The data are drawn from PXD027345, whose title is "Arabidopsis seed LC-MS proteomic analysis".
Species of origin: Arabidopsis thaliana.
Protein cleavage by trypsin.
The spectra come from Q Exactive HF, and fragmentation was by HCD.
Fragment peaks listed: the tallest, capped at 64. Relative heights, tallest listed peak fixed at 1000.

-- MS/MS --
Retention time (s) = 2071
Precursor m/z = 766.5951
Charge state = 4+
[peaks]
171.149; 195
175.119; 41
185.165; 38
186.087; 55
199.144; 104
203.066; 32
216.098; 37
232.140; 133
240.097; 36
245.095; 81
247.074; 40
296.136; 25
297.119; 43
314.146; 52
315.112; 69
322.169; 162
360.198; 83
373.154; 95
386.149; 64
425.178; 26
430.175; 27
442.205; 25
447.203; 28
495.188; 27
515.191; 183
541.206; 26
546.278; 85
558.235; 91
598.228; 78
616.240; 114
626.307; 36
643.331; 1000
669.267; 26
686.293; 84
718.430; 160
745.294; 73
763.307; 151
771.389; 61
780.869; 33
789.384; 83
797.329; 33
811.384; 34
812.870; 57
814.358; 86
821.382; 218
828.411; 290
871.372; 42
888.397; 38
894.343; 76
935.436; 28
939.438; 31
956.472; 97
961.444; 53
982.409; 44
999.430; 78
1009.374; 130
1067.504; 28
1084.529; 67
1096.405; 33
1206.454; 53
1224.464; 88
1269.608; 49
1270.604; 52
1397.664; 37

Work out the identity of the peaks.
a2 171.149; y1 175.119; int. QG 186.087; b2 199.144; int. DS 203.066; int. SQ 216.098; y2 232.140; int. PM(+15.99) 245.095; int. MD 247.074; int. QGQ 314.146; int. PGC(+57.02) 315.112; y5 2+ 322.169; y3 360.198; int. QPM(+15.99) 373.154; int. PGC(+57.02)A 386.149; int. PM(+15.99)QG 430.175; int. QGQQ 442.205; int. TFMD 495.188; int. PGC(+57.02)AE 515.191; y4 546.278; int. PM(+15.99)QGQ 558.235; int. PGC(+57.02)AET 616.240; y5-NH3 626.307; y5 643.331; int. PM(+15.99)QGQQ 686.293; y6 771.389; y14-CH4SO 2+ 789.384; y7-NH3 811.384; y14-NH3 2+ 812.870; y14 2+ 821.382; y7 828.411; y8-NH3 939.438; y8 956.472; b9 961.444; y9-NH3 1067.504; y9 1084.529; y11 1269.608; y11 iso1 1270.604; y12 1397.664

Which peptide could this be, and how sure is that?
VVPGC(+57.02)AETFMDSQPM(+15.99)QGQQQGQPWQGR (confidence 95%)

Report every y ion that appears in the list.
y1, y2, y3, y4, y5, y6, y7, y8, y9, y11, y12 and y14.

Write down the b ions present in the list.
b2 and b9.

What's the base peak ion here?
m/z 643.331: y5, the last 5 residues (PWQGR), charge 1+.

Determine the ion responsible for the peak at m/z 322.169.
m/z 322.169 represents y5 2+, namely the last 5 residues (PWQGR), charge 2+.